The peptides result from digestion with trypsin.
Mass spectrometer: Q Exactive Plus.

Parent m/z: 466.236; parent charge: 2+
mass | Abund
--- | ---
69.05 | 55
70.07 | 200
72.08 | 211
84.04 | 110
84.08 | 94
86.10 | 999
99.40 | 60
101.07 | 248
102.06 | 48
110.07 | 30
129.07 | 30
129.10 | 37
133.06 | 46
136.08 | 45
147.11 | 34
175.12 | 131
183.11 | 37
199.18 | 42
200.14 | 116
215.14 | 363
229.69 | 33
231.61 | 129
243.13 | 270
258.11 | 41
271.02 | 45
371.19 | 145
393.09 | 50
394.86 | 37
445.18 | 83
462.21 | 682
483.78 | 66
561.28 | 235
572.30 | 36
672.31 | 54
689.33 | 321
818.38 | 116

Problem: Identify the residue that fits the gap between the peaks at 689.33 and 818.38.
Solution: Peak-to-peak difference 129.05; matches glutamate (E), residue mass 129.04.

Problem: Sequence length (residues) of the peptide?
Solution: Residues: 8.

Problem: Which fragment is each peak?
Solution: 175.12 (y1), 462.21 (y4), 231.61 (y4²⁺), 561.28 (y5), 689.33 (y6), 818.38 (y7), 243.13 (b2), 371.19 (b3), 445.18 (y4-NH3), 672.31 (y6-NH3), 215.14 (a2), 258.11 (EQ internal), 70.07 (immonium P), 72.08 (immonium V), 84.04 (immonium E-H2O), 86.10 (immonium L/I), 101.07 (immonium Q), 102.06 (immonium E)

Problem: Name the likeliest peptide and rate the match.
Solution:
- IEQVPCSR (confidence 98%)